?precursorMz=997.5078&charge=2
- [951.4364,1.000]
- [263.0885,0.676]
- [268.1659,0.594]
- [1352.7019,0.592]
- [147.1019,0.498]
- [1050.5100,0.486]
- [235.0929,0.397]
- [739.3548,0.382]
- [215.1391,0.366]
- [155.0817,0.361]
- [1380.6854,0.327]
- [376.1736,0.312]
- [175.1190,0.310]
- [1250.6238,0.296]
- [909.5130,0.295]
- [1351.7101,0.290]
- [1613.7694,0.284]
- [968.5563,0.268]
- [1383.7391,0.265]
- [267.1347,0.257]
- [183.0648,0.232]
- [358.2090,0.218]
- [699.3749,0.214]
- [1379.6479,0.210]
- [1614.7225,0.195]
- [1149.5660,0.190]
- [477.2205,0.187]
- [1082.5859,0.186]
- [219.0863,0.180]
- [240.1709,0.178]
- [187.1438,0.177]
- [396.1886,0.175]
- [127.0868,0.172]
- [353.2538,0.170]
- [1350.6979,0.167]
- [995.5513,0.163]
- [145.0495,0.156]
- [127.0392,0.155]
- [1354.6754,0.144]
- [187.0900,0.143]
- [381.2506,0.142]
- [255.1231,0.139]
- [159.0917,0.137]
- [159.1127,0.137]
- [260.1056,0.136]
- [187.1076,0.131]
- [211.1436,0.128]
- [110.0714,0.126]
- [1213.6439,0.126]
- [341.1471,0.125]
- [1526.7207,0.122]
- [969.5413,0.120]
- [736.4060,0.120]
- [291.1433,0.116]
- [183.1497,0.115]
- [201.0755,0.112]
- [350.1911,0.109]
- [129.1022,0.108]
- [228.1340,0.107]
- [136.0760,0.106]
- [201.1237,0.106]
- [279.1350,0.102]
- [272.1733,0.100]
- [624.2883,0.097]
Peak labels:
110.0714,Imm-H
127.0868,a2
155.0817,b2
175.1190,y1
240.1709,a3
268.1659,b3
341.1471,internal-PDQ
353.2538,a4
381.2506,b4
739.3548,y8
951.4364,y10
1050.5100,y11
1149.5660,y12
1250.6238,y13
1526.7207,y15
1613.7694,y16
Match: GPLISFETVVPDQAGGHGGR [0.99]
Modifications: none | Calculated monoisotopic mass: 1993.0017 Da | Cleavages seen: 10 of 19 | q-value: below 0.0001

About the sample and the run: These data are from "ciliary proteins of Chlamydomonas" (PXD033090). Species: Chlamydomonas reinhardtii. Sample details: strain: 21gr (CC-1690, mt+); genotype: wild type; material: cilia. Digested with trypsin. The peptide ions were fragmented by HCD; the mass spectrometer was Q Exactive HF.